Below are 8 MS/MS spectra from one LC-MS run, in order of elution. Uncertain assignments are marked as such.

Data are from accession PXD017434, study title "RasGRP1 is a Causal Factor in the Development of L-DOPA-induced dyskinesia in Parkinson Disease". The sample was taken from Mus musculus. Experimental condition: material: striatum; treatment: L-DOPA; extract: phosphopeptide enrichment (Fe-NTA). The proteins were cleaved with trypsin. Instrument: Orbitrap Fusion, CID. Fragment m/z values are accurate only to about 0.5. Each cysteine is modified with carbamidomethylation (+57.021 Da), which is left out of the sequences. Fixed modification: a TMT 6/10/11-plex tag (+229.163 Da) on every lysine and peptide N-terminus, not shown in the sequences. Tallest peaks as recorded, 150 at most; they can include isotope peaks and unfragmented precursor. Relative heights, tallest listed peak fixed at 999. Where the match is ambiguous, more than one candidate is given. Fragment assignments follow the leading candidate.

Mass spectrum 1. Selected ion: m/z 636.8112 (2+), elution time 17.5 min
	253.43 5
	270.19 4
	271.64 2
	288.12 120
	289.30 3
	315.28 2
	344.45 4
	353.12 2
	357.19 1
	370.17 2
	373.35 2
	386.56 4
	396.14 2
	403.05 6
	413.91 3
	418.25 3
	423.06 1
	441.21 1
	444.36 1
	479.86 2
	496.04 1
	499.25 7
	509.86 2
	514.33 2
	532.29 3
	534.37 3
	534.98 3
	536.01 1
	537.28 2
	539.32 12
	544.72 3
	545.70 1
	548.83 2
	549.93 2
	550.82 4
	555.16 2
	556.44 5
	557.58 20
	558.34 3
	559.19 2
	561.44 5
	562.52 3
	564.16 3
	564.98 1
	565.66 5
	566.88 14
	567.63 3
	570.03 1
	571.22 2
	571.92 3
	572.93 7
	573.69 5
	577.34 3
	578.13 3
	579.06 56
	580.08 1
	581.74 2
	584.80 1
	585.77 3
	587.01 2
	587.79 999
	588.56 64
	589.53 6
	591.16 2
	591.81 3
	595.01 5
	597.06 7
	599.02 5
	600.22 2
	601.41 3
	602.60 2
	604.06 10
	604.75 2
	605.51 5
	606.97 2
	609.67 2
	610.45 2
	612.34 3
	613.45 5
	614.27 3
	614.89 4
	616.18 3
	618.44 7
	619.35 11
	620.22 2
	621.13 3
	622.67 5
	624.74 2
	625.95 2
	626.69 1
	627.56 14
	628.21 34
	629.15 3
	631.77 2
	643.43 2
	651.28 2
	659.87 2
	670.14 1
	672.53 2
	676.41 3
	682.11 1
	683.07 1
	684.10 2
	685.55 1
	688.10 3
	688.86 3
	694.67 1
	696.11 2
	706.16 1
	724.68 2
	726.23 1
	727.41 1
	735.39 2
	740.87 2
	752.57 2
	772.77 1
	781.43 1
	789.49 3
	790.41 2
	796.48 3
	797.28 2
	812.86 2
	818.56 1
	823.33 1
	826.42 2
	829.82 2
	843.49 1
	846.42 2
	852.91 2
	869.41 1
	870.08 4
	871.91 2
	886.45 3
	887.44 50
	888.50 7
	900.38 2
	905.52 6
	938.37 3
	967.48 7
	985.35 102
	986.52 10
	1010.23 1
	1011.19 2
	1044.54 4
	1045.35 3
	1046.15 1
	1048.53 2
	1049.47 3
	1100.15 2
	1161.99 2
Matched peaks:
y2 288.12
prec-H3PO4++ 587.79
b6 985.35
b6 M+1 986.52
Proposed peptide: RTS[Phospho]SEDLR (about even); RT[Phospho]SSEDLR (less likely); RTSS[Phospho]EDLR (less likely)
The fragments leave the site open.
From protein: SLAIN motif-containing protein 2 (Slain2, Q8CI08)

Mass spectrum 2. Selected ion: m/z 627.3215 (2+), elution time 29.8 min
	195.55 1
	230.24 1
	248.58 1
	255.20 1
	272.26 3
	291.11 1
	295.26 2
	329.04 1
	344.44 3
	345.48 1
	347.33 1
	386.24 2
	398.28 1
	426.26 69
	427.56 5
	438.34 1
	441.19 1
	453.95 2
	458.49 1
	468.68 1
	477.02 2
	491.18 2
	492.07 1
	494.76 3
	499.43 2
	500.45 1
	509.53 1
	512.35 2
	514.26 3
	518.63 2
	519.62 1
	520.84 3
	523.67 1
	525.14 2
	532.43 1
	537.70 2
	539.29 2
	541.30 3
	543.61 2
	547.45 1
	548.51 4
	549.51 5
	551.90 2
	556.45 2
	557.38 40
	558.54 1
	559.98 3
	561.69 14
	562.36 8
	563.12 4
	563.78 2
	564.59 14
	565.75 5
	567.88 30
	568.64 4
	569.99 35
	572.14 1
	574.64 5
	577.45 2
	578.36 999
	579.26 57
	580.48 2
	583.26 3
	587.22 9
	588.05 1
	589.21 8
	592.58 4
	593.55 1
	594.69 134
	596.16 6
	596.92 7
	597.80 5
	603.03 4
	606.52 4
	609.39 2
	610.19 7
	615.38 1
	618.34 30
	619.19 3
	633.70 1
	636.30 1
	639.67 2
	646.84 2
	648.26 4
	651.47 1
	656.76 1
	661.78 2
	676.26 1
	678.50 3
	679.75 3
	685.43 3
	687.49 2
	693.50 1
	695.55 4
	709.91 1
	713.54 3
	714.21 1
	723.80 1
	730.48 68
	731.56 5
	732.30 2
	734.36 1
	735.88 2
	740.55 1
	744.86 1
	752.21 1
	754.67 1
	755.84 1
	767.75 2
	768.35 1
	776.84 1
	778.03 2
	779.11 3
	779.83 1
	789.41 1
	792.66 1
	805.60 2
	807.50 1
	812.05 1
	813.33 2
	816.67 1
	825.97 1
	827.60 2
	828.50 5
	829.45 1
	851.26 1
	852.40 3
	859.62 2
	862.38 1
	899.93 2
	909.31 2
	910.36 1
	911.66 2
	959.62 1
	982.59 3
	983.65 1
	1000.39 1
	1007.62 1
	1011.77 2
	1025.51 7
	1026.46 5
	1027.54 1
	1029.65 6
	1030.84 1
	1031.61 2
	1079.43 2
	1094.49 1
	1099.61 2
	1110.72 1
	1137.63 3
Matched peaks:
y4 426.26
prec-H3PO4++ 578.36
prec-H2O++ 618.34
b4-H3PO4 730.48
b4-H3PO4 M+1 731.56
Proposed peptide: RQFS[Phospho]PGPR (about even)

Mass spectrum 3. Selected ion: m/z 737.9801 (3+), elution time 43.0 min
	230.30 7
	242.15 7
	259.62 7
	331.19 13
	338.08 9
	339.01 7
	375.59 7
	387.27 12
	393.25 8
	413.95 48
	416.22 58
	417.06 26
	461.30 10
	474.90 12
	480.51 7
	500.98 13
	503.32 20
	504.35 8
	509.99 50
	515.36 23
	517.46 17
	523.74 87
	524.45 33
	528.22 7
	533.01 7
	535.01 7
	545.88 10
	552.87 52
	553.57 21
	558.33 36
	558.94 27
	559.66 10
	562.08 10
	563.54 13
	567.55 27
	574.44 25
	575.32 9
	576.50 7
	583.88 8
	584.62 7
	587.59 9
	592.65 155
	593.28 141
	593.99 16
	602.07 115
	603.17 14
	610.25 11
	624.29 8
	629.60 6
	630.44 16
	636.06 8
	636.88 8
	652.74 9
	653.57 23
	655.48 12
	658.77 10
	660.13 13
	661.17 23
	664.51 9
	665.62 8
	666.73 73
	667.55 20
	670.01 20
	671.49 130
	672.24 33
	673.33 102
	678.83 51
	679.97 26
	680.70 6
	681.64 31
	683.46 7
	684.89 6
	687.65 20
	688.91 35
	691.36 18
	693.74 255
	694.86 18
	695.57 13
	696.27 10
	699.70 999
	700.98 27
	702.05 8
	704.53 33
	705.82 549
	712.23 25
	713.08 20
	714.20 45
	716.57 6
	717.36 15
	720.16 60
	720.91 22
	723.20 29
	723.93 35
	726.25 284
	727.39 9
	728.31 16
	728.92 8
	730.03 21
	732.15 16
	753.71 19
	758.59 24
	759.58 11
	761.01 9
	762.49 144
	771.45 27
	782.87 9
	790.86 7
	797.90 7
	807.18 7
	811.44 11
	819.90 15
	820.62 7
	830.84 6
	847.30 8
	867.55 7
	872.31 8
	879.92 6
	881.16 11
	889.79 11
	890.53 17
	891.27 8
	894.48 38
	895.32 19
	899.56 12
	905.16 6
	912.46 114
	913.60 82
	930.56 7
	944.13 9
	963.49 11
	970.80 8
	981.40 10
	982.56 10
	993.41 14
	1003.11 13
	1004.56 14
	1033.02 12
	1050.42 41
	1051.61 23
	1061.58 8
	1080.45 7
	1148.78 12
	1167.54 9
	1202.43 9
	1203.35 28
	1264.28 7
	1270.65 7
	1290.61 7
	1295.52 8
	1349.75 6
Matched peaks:
y4 416.22
b7++ 523.74
y6 574.44
y6 M+1 575.32
b9-H3PO4++ 602.07
y7 671.49
b11-H3PO4++ 678.83
y14++ 693.74
b10++ 699.70
prec-H3PO4+++ 705.82
b12-H2O++ 762.49
y10-H2O 894.48
y10-H2O M+1 895.32
y10 912.46
y10 M+1 913.60
Proposed peptide: SGERS[Phospho]GYSS[Phospho]PGSPGTPGSR (less likely); SGERSGY[Phospho]SS[Phospho]PGSPGTPGSR (less likely); SGERS[Phospho]GYS[Phospho]SPGSPGTPGSR (less likely); SGERSGY[Phospho]S[Phospho]SPGSPGTPGSR (less likely)
The fragments leave the site open.
From protein: Microtubule-associated protein tau (Mapt, P10637)

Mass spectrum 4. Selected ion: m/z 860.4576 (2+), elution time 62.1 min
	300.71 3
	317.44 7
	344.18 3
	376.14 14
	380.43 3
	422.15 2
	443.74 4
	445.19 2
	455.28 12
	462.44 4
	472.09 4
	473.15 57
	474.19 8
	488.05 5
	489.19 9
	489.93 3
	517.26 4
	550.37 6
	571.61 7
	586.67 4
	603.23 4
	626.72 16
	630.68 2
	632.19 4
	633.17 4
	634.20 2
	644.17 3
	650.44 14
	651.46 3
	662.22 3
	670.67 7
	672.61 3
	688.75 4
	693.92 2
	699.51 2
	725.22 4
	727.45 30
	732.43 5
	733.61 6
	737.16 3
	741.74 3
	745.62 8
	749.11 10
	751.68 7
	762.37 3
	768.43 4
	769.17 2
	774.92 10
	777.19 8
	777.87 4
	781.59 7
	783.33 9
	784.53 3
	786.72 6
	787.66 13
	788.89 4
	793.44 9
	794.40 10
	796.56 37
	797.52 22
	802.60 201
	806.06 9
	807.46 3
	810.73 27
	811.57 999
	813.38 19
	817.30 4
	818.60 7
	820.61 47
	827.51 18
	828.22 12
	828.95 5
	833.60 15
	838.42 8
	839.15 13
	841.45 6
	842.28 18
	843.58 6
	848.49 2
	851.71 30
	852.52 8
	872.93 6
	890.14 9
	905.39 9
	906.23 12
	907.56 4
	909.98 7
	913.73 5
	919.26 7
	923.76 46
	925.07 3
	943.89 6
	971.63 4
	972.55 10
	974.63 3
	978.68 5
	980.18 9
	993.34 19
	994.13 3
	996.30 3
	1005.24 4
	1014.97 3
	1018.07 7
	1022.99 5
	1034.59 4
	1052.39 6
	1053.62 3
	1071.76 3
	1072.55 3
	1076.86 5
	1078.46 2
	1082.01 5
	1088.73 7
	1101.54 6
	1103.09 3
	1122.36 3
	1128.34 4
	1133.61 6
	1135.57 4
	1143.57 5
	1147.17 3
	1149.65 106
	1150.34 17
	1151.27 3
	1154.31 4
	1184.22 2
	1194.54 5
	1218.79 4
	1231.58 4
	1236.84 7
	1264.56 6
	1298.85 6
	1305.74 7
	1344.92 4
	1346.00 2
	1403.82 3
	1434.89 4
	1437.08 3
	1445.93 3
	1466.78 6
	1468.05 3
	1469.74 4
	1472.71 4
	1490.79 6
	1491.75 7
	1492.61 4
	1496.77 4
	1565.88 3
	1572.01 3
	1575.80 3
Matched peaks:
b3-H3PO4 473.15
b3-H3PO4 M+1 474.19
y4 727.45
b6-H3PO4 796.56
prec-H3PO4++ 811.57
prec-H2O++ 851.71
y6 923.76
y8 1149.65
Proposed peptide: SSS[Phospho]PEPVTHLK (more likely than not); S[Phospho]SSPEPVTHLK (less likely); SS[Phospho]SPEPVTHLK (less likely)
The fragments leave the site open.
From protein: Rho GTPase-activating protein 1 (Arhgap1, Q5FWK3)

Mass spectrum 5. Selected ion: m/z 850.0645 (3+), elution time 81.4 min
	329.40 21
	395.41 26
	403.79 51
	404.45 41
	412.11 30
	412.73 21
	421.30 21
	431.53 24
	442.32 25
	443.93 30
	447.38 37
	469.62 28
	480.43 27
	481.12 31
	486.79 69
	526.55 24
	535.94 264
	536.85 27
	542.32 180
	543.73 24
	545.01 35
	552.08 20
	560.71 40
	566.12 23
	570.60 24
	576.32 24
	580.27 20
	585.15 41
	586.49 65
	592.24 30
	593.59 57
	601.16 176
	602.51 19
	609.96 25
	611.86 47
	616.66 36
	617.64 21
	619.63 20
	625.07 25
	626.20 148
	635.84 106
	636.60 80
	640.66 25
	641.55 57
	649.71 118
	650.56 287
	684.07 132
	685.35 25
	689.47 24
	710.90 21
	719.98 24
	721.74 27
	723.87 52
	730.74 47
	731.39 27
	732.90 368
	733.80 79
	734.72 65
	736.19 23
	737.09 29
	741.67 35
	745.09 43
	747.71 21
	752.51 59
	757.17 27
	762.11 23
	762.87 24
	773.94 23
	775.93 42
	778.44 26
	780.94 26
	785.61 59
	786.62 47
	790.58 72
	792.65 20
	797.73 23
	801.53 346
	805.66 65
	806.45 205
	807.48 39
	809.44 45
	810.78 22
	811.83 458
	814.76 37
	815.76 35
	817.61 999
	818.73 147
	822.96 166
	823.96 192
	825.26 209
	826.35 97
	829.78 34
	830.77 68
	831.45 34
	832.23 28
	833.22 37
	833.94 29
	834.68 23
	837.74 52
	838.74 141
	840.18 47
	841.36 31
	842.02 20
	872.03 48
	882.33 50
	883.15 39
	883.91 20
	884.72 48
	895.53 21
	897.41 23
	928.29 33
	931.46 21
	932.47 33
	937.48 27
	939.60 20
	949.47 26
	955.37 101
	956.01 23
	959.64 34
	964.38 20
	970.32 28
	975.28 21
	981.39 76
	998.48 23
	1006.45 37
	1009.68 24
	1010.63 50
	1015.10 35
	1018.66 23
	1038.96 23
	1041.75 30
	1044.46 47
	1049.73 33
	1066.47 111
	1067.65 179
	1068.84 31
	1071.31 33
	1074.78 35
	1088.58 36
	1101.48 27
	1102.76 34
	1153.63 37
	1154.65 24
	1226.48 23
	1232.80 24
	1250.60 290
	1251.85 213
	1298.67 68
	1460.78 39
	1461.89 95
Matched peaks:
b7-H2O++ 535.94
b3-H3PO4 542.32
b9-H3PO4++ 601.16
y14++ 626.20
b9++ or b10-H3PO4++ 649.71
b11-H2O++ 732.90
b5-H3PO4 806.45
b5-H3PO4 M+1 807.48
prec-H3PO4+++ 817.61
y18++ 822.96
b13-H2O++ or b13-NH3++ 825.26
y20++ 955.37
y12 1066.47
y22-H3PO4++ 1067.65
b7 1088.58
y13 1153.63
y13 M+1 1154.65
y14 1250.60
b9 1298.67
y16 1460.78
Proposed peptide: SRS[Phospho]PS[Phospho]PSPLPSPSPGSGPSAGPR (more likely than not); S[Phospho]RSPS[Phospho]PSPLPSPSPGSGPSAGPR (less likely); SRS[Phospho]PSPS[Phospho]PLPSPSPGSGPSAGPR (less likely)
The fragments leave the site open.
From protein: SH3 and multiple ankyrin repeat domains protein 3 (Shank3, Q4ACU6)

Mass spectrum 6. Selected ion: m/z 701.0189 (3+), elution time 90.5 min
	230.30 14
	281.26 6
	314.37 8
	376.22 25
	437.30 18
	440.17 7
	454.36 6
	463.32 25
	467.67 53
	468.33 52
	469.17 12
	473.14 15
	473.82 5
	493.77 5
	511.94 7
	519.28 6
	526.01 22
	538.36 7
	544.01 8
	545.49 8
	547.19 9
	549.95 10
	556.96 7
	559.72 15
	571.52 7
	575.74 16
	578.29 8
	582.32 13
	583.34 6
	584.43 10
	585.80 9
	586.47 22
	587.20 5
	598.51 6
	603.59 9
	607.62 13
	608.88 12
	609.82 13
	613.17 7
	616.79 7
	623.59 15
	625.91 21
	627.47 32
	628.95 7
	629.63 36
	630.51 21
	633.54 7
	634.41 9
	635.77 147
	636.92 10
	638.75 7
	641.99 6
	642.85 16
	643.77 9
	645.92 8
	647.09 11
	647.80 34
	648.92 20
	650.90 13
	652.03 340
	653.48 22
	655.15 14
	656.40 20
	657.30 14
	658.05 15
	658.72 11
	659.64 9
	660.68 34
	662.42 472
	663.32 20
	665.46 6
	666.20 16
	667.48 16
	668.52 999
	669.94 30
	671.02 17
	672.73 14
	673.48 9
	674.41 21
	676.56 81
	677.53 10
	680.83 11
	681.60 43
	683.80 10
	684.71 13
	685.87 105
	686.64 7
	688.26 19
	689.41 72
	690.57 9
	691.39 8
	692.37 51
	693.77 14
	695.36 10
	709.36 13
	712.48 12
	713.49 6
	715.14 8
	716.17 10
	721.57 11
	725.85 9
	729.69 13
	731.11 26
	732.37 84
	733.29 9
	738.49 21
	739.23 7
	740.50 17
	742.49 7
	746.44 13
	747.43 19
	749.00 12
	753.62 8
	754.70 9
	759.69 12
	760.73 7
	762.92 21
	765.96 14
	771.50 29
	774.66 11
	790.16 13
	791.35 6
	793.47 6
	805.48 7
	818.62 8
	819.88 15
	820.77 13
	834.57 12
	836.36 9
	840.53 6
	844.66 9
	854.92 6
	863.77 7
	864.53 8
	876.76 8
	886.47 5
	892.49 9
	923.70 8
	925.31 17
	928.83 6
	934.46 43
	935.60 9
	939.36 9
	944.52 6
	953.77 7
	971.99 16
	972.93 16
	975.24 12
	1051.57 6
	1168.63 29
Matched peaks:
y1 376.22
y2 463.32
y4++ 468.33
b4-H3PO4 586.47
y7++ 625.91
y8-H3PO4++ 660.68
prec-H3PO4+++ 668.52
Proposed peptide: S[Phospho]SSIS[Phospho]SIDKDSK (less likely); SS[Phospho]SIS[Phospho]SIDKDSK (less likely); SSS[Phospho]IS[Phospho]SIDKDSK (less likely); S[Phospho]SSISS[Phospho]IDKDSK (less likely)
The fragments leave the site open.

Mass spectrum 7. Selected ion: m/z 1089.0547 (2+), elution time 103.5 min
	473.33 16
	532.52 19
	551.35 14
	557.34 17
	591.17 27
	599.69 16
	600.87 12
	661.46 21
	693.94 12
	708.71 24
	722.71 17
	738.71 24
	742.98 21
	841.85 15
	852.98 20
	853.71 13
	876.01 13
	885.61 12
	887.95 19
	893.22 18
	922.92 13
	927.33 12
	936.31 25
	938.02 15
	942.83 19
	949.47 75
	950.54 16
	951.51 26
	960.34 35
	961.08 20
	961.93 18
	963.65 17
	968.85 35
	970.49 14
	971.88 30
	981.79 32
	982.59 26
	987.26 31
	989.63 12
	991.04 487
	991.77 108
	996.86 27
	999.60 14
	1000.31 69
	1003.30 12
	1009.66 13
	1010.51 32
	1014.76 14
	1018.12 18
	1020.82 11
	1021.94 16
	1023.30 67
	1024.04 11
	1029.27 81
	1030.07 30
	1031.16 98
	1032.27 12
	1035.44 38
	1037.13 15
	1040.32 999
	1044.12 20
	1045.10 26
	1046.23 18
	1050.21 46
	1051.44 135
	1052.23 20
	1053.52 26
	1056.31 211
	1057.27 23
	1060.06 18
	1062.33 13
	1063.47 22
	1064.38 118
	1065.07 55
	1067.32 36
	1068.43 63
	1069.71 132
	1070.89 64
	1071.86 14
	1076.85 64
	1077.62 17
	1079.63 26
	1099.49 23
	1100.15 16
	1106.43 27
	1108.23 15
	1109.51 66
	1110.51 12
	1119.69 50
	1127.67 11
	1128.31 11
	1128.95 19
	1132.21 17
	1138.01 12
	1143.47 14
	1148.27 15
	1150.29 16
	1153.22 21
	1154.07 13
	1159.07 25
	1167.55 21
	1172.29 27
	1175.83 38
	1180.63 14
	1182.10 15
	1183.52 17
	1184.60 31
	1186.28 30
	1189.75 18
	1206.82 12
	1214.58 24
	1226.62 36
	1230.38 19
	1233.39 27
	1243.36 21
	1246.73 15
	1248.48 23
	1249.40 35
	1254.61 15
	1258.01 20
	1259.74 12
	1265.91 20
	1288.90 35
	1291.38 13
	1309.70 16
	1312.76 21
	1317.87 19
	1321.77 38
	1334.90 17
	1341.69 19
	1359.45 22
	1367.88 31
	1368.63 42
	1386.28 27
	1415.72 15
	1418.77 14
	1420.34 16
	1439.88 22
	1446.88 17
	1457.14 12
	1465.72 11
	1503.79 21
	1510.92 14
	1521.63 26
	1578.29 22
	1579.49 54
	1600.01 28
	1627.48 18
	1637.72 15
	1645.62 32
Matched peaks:
b6 951.51
y7 960.34
y8-H3PO4 1029.27
y8-H3PO4 M+1 1030.07
prec-H3PO4++ 1040.32
y8-H2O 1109.51
y8-H2O M+1 1110.51
y9 1226.62
y12 1579.49
b12 1645.62
Proposed peptide: VIRS[Phospho]ADVS[Phospho]PTTEGVK (about even); VIRS[Phospho]ADVSPT[Phospho]TEGVK (less likely); VIRS[Phospho]ADVSPTT[Phospho]EGVK (less likely)
The fragments leave the site open.

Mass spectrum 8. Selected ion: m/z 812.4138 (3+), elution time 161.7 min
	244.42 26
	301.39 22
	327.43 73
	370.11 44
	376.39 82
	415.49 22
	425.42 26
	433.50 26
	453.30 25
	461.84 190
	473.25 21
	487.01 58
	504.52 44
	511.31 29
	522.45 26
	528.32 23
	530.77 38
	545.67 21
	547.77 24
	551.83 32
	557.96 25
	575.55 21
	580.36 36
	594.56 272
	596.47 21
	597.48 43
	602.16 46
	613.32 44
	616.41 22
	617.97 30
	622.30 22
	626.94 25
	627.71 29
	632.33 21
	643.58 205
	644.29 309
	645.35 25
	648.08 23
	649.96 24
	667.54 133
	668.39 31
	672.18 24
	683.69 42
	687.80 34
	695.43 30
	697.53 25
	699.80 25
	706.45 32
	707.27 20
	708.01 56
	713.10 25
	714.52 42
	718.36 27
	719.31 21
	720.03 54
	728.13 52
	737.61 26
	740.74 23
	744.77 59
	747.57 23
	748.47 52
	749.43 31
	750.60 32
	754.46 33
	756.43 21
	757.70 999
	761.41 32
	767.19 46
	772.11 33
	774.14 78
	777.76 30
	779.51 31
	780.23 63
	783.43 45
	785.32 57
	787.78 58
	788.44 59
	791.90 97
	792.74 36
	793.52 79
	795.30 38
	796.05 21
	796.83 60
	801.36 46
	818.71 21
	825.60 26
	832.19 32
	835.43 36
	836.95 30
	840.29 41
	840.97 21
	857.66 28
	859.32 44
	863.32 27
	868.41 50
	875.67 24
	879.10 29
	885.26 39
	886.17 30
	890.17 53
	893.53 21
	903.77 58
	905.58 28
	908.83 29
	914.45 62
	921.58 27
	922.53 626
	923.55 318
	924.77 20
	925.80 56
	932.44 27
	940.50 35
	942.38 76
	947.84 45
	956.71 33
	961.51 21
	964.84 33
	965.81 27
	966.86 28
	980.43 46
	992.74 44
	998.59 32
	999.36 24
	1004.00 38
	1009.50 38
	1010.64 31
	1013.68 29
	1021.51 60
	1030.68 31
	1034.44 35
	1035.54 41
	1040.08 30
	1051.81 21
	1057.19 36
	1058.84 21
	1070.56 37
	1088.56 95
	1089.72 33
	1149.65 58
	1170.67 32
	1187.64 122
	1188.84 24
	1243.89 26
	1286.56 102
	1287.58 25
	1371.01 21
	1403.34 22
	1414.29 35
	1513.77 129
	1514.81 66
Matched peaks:
y1 376.39
y6++ 461.84
b8++ 594.56
b9++ 644.29
y3 667.54
y3 M+1 668.39
b11++ 757.70
y5 825.60
y6 922.53
y6 M+1 923.55
b7 1088.56
y8 1149.65
b8 1187.64
b9 1286.56
b9 M+1 1287.58
b11 1513.77
b11 M+1 1514.81
Proposed peptide: NAS[Phospho]TFEEVVQVPSAYQK (about even); NAST[Phospho]FEEVVQVPSAYQK (about even)
The fragments leave the site open.
From protein: Src substrate cortactin (Cttn, Q60598)